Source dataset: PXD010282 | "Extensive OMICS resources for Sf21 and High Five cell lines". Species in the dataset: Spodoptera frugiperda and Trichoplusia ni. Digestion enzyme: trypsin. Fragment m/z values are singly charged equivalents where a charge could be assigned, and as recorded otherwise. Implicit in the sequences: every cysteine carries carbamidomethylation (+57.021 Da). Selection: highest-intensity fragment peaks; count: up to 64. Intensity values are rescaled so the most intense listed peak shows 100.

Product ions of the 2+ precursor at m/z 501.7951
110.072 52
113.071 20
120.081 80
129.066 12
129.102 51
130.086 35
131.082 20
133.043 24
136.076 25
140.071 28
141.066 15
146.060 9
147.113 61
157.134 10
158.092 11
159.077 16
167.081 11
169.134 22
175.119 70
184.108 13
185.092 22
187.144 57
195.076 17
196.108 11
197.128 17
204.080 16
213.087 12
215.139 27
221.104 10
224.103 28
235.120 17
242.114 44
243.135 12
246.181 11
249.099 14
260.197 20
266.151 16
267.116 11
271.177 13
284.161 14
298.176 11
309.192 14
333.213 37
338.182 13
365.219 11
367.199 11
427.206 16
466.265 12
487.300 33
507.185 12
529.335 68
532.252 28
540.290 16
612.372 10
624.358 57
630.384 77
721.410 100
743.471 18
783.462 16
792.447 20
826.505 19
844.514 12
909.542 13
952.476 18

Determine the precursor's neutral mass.
1001.576 Da = 2 × (m/z − 1.00728).

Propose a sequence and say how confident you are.
GTTITPVSVK [99%]

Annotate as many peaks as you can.
129.102	y1-H2O
130.086	y1-NH3
131.082	a2
141.066	b2-H2O
147.113	y1
159.077	b2
242.114	b3-H2O
246.181	y2
266.151	internal-PVS-H2O
284.161	internal-PVS
298.176	internal-TPV
333.213	y3
529.335	y5
612.372	y6-H2O
630.384	y6
743.471	y7
826.505	y8-H2O
844.514	y8

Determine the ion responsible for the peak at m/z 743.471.
That peak, m/z 743.471, is y7: the last 7 residues (ITPVSVK), charge 1+.

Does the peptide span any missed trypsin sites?
None.